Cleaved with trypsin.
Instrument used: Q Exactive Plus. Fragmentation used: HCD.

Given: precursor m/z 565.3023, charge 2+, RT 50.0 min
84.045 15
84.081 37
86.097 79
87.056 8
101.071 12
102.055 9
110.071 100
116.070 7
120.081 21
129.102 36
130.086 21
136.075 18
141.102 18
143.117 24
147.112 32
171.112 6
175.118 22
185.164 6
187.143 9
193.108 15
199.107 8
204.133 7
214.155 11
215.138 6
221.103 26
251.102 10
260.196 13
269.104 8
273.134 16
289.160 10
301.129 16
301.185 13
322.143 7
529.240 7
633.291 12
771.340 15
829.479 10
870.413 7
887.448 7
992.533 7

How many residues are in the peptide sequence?
The peptide is 9 residues long.

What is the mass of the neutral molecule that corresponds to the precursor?
1128.590 Da, which is the difference m/z − 1.00728 multiplied by 2.

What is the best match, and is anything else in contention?
HYLDNQVIK (prob. 99%)

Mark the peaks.
Imm-Q-NH3	84.045
Imm-K-NH3	84.081
Imm-L/I	86.097
Imm-N	87.056
Imm-Q	101.071
Imm-H	110.071
y1-H2O	129.102
y1-NH3	130.086
Imm-Y	136.075
y1	147.112
y2	260.196
a2	273.134
b2	301.129
y5++	301.185
b5++	322.143
b4	529.240
b6	771.340
y7	829.479
b7	870.413
y8	992.533

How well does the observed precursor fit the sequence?
The error is -2.4 ppm relative to the theoretical m/z of 565.3037.